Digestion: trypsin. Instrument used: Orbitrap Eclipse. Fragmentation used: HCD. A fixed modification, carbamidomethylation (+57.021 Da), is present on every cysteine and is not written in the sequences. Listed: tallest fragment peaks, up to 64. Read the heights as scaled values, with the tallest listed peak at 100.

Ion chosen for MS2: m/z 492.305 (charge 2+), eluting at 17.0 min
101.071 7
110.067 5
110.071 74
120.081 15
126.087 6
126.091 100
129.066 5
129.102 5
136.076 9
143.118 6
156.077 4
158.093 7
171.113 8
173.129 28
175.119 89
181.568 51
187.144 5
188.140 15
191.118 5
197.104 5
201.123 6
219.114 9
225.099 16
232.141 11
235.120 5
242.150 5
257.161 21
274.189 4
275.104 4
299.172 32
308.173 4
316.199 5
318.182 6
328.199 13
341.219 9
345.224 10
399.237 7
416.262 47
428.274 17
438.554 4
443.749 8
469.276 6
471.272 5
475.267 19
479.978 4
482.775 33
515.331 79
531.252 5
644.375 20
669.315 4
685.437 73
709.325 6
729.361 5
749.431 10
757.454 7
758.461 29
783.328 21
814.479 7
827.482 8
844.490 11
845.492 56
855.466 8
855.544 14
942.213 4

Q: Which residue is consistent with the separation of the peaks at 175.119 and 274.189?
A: The gap equals 99.070 and corresponds to valine (V), which has a residue mass of 99.068.

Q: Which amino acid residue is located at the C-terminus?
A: That is arginine (R).

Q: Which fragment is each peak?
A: 126.091 is immonium K(ac)-17 | 175.119 is y1 | 685.437 is y5 | 299.172 is b3 | 257.161 is y2-17 | 428.274 is y7(2+) | 855.544 is y7 | 158.093 is a2 | 101.071 is a1 | 143.118 is immonium K(ac) | 274.189 is y2

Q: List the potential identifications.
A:
1. QGILQK(+42.01)VR (0.90)

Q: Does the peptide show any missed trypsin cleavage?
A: There are none.

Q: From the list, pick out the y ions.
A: y1, y2, y5 and y7.

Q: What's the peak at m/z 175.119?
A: At m/z 175.119: y1, corresponding to the last residue (R), charge 1+.